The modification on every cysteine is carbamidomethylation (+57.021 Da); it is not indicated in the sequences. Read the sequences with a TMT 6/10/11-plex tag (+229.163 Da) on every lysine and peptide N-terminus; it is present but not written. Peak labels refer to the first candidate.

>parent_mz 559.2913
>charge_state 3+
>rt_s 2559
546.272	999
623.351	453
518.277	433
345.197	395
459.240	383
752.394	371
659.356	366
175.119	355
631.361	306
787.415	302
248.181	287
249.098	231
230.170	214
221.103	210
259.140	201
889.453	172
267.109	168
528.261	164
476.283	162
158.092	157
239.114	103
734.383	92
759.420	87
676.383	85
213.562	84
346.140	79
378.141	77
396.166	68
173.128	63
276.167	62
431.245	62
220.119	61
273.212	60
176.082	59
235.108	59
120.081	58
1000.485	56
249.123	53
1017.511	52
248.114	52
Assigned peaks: 175.12 [y1], 276.17 [y2], 476.28 [y4], 623.35 [y5], 752.39 [y6], 889.45 [y7], 1017.51 [y8], 345.20 [b1], 459.24 [b2], 546.27 [b3], 659.36 [b4], 787.42 [b5], 158.09 [y1-NH3], 259.14 [y2-NH3], 734.38 [y6-H2O], 1000.49 [y8-NH3], 528.26 [b3-H2O], 431.25 [a2], 518.28 [a3], 631.36 [a4], 759.42 [a5], 235.11 [internal-FS], 239.11 [internal-HE-CO], 249.10 [internal-HE-H2O], 267.11 [internal-HE], 120.08 [Imm-F], 230.17 [intact tag]
Peptide matches:
- DNSIQHEFSLTR | very strong, 99%
PTMs: only the fixed ones
Molecular formula: C69[13C]4H115N20[15N]O24
Calculated mass: 1674.8528 Da
Share of listed intensity explained: 84%
Bond coverage: 10 of 11
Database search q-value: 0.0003
Source protein: Thy-1 membrane glycoprotein (Thy1, P01831)
Observed mass: 1674.852 Da

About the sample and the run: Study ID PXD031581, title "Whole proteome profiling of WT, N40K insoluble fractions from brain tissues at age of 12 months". The sample is from Mus musculus. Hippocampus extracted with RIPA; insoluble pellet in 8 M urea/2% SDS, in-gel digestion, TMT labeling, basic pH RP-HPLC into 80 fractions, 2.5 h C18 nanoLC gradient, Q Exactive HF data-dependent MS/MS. Experimental condition: run type: fraction series; material: hippocampus; time: 12 months of age; extract: RIPA-insoluble fraction (8 M urea, 2% SDS); tmt mix: wild type and N40K transgenic; fraction: 32. The proteins underwent trypsin digestion. Instrument: Q Exactive HF, HCD.